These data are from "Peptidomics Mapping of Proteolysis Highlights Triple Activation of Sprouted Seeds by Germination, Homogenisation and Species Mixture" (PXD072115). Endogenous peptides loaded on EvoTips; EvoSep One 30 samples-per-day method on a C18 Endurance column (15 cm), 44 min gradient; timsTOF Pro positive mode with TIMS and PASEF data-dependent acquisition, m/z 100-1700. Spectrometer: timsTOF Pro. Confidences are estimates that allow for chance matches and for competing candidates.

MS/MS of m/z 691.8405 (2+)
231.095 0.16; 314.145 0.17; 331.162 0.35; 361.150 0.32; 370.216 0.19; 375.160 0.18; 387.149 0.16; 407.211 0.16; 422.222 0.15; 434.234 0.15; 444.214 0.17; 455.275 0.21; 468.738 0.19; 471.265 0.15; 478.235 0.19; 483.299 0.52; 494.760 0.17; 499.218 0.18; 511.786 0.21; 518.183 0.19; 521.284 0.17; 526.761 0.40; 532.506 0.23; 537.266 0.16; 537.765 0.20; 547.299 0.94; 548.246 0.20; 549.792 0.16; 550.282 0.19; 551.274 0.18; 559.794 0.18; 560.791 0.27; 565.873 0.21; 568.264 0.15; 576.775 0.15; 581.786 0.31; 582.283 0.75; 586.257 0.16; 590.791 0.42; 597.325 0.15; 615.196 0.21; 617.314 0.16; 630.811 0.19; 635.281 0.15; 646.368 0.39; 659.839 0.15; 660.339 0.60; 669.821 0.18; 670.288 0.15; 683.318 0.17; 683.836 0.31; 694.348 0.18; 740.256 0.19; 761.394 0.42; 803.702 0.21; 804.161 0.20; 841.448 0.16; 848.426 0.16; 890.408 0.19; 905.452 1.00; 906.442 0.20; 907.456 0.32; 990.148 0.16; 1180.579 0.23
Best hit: TTQFGSDVPM(ox)KR - confident, 98%
Modifications: oxidation on M10
Chemical formula: C58H95N17O20S
Calculated mass: 1381.6660 Da
Precursor mass error: +0.3 ppm
Bonds covered: 7 of 11
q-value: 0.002
Taxon: Cicer arietinum
Fragment annotation:
331.162 b3
483.299 y4-CH4SO
494.760 y9-CH4SO^2
526.761 y9^2
547.299 y4
581.786 y10-H2O^2
582.283 y10-NH3^2
590.791 y10^2
646.368 y5
659.839 parent-CH4SO^2
683.318 parent-NH3^2
761.394 y6
841.448 y8-CH4SO
848.426 y7
905.452 y8
1180.579 y10